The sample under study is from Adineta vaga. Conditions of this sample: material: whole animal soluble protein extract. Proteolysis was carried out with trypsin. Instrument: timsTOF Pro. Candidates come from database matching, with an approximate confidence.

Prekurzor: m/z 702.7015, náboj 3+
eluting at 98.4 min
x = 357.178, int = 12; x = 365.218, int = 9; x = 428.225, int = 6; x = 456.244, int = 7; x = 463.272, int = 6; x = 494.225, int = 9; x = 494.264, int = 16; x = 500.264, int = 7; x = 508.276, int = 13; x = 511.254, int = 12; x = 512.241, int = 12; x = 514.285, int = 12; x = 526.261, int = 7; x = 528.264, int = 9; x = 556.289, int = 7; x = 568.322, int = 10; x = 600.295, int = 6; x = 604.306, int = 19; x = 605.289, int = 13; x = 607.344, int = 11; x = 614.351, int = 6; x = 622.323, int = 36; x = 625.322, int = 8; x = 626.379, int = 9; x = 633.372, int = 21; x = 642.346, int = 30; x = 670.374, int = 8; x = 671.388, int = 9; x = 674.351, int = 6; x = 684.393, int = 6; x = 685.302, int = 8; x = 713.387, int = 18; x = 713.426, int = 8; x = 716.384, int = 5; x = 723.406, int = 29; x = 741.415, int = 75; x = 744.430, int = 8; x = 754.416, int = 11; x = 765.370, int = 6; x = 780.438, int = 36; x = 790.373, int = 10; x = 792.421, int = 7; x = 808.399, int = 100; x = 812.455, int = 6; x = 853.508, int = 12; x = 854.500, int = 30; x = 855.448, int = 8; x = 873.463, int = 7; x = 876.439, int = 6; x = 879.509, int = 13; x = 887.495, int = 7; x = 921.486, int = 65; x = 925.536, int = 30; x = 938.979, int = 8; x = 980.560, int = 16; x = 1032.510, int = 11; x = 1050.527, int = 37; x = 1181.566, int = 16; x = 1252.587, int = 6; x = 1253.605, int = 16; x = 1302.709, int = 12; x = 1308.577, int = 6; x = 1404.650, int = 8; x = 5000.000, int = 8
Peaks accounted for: 365.22 is y_3 +AFK | 494.26 is y_4 +E | 622.32 is y_5 +Q | 808.40 is y_6 +W | 921.49 is y_7 +L | 1050.53 is y_8 +E | 1181.57 is y_9 +M | 670.37 is b_6 | 741.42 is b_7 +A | 854.50 is b_8 +I | 925.54 is b_9 +A | 604.31 is y_5-H2O | 605.29 is y_5-NH3 | 1032.51 is y_8-H2O | 674.35 is y_11-H2O++ | 723.41 is b_7-H2O | 357.18 is internal QLD | 456.24 is internal VQLD
ID: LVQLDTAIAMELWQEAFK, 99%
PTMs: none; Molecular formula: C97H152N22O28S; Error: -1.9 ppm; Intensity explained: 52%; Cleavages seen: 10 of 17; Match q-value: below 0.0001; Measured neutral mass: 2105.083 Da; Stretches of unproven order: L1-T6, A16-K18